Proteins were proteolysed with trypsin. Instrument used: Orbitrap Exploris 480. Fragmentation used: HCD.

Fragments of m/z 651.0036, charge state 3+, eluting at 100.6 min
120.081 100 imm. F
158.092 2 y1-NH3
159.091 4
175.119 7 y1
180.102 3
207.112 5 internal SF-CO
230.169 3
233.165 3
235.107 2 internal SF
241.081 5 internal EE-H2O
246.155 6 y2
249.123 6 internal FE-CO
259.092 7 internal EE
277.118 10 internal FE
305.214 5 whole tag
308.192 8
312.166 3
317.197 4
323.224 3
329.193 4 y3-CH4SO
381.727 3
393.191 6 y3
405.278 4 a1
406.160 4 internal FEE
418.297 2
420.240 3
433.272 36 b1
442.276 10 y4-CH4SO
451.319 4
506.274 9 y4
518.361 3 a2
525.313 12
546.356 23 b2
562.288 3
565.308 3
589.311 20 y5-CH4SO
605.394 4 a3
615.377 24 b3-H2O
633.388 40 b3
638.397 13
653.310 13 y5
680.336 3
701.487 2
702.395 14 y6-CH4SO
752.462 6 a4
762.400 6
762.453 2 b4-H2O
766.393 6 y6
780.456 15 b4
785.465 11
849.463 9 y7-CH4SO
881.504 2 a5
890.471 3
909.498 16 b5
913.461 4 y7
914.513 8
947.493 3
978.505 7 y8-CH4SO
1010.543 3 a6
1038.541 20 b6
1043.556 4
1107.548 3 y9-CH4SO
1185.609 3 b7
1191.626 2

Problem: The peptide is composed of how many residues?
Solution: Residues: 13.

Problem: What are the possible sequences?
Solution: [TMTpro]-QLSFEEFIM[Oxidation]LM[Oxidation]AR - 0.99

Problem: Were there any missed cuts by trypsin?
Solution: Zero.